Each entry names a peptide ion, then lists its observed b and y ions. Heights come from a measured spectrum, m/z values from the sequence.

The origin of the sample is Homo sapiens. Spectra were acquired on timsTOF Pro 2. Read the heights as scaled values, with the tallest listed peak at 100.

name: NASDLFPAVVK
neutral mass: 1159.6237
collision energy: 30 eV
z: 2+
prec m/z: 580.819
idx|Product m/z|intensity [%]|Annotation
1|246.181|67.4|y2
2|273.119|40.2|b3
3|388.146|62.9|b4
4|501.230|38.6|b5
5|513.340|89.4|y5
6|648.299|67.4|b6
7|660.408|84.9|y6
8|773.492|37.1|y7
9|888.519|65.1|y8
10|915.457|53.8|b9
11|975.551|100.0|y9

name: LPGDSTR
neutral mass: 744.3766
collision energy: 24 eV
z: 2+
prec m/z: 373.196
idx|Product m/z|intensity [%]|Annotation
1|211.144|31.2|b2
2|268.166|91.8|b3
3|276.167|17.2|y2
4|363.199|39.4|y3
5|383.193|36.1|b4
6|470.225|36.1|b5
7|478.226|76.2|y4
8|535.247|86.1|y5
9|571.272|27.1|b6
10|632.300|100.0|y6

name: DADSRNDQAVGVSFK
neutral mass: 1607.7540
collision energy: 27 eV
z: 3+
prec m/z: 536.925
idx|Product m/z|intensity [%]|Annotation
1|294.181|24.1|y2
2|302.098|24.6|b3
3|381.213|50.7|y3
4|387.654|31.5|b7^2+
5|451.684|47.3|b8^2+
6|480.282|27.1|y4
7|487.202|43.4|b9^2+
8|537.303|55.7|y5
9|545.231|26.6|b5
10|565.247|37.4|b11^2+
11|636.372|83.3|y6
12|654.339|45.8|y12^2+
13|659.274|33.0|b6
14|707.409|70.0|y7
15|711.852|100.0|y13^2+
16|747.371|33.0|y14^2+
17|774.301|55.7|b7
18|835.467|10.3|y8
19|902.360|20.2|b8
20|950.494|26.1|y9
21|973.397|31.0|b9

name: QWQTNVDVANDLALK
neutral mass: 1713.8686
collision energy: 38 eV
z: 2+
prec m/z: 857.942
idx|Product m/z|intensity [%]|Annotation
1|331.234|50.0|y3
2|443.204|51.7|b3
3|744.425|48.4|y7
4|757.363|26.2|b6
5|843.493|54.9|y8
6|958.520|40.2|y9
7|1057.589|100.0|y10
8|1156.538|21.3|b10
9|1171.632|33.6|y11
10|1272.679|42.6|y12
11|1400.738|19.7|y13

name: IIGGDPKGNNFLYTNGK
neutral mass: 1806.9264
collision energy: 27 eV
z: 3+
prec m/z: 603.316
idx|Product m/z|intensity [%]|Annotation
1|227.175|21.5|b2
2|419.225|19.5|y4
3|421.724|6.5|y7^2+
4|426.732|26.4|b9^2+
5|456.245|7.8|b5
6|553.298|16.3|b6
7|557.288|17.9|b11^2+
8|564.278|23.8|y10^2+
9|582.288|35.5|y5
10|628.325|14.3|y11^2+
11|676.852|41.4|y12^2+
12|695.362|15.3|b13^2+
13|695.372|38.1|y6
14|734.365|23.4|y13^2+
15|762.876|17.9|y14^2+
16|791.386|100.0|y15^2+
17|842.441|16.9|y7
18|847.928|34.2|y16^2+
19|852.457|20.5|b9
20|956.484|8.1|y8
21|966.500|3.3|b10
22|1070.526|16.3|y9

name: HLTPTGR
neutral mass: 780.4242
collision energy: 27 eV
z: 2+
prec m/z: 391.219
idx|Product m/z|intensity [%]|Annotation
1|232.140|1.9|y2
2|251.150|14.1|b2
3|333.188|4.5|y3
4|352.198|17.6|b3
5|430.241|49.8|y4
6|531.289|100.0|y5
7|550.298|4.2|b5
8|607.320|3.6|b6
9|644.373|97.5|y6

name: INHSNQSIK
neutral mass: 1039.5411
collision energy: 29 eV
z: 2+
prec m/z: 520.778
idx|Product m/z|intensity [%]|Annotation
1|228.134|58.6|b2
2|260.197|24.7|y2
3|347.229|37.3|y3
4|365.193|60.6|b3
5|452.225|24.7|b4
6|566.268|26.0|b5
7|589.330|30.0|y5
8|676.362|100.0|y6
9|694.327|22.7|b6
10|781.359|32.7|b7
11|813.421|50.0|y7
12|894.443|45.3|b8
13|927.464|26.0|y8

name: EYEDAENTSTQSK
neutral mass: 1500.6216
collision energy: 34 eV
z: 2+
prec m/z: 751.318
idx|Product m/z|intensity [%]|Annotation
1|234.145|100.0|y2
2|293.113|16.9|b2
3|362.203|18.4|y3
4|422.156|45.6|b3
5|463.251|66.9|y4
6|537.183|39.7|b4
7|550.283|63.2|y5
8|608.220|54.4|b5
9|651.331|89.7|y6
10|737.262|96.3|b6
11|765.374|77.2|y7
12|851.305|43.4|b7
13|894.416|42.7|y8
14|952.353|34.6|b8
15|965.453|83.1|y9
16|1080.480|67.6|y10
17|1140.433|35.3|b10
18|1209.523|61.0|y11
19|1268.491|25.0|b11